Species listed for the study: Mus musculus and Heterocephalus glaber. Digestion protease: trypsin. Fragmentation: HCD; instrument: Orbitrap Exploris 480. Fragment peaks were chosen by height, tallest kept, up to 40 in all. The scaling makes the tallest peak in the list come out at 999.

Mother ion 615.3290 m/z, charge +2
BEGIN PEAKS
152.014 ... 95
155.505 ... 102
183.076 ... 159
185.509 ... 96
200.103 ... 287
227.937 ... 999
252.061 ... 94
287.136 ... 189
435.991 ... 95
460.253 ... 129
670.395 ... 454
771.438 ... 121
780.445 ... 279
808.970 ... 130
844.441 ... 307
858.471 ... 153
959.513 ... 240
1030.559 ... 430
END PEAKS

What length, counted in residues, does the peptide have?
Its length is 12 residues.

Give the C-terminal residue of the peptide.
R (arginine).

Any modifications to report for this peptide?
No modifications to list.

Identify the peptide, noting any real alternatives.
AQATSTPLSPTR
Match probability: 0.99

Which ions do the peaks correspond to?
b2-NH3 (183.076) | b2 (200.103) | y4 (460.253) | y6 (670.395) | y7 (771.438) | y8 (858.471) | y9 (959.513) | y10 (1030.559)

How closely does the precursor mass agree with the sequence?
That is an error of +1.9 ppm, since the calculated m/z is 615.3279.

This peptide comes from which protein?
Prelamin-A/C (Lmna, A0A0A7HUF5, Heterocephalus glaber), residues 14 to 25.

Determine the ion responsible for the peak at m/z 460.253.
The signal at m/z 460.253 is annotated y4: the last 4 residues (SPTR), charge 1+.